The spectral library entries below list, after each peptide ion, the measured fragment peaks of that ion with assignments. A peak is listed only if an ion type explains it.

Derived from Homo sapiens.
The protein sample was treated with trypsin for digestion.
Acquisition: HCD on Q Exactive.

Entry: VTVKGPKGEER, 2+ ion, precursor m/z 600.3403
1. 175.119 [88] (y1)
2. 282.181 [19] (b3-H2O)
3. 304.162 [30] (y2)
4. 450.748 [36] (y8^2)
5. 500.284 [32] (y9^2)
6. 550.806 [25] (y10^2)
7. 715.372 [31] (y6)
8. 772.396 [100] (y7)
9. 900.490 [35] (y8)
Chance of being right: 0.99

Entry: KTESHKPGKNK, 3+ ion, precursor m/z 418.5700
1. 110.071 [20] (immonium H)
2. 129.102 [100] (y1-H2O)
3. 130.086 [11] (y1-NH3)
4. 186.124 [8] (internal-GK)
5. 261.156 [11] (y2)
6. 266.161 [21] (internal-HK)
7. 272.165 [24] (y5^2)
8. 283.177 [12] (internal-KPG)
9. 347.680 [23] (b6-NH3^2)
10. 356.193 [10] (b6^2)
11. 397.217 [18] (internal-PGKN)
12. 446.270 [10] (y4)
13. 455.186 [10] (internal-TESH)
14. 543.323 [77] (y5)
15. 554.782 [9] (y10-NH3^2)
16. 563.298 [25] (y10^2)
17. 583.283 [59] (b5)
Chance of being right: 0.99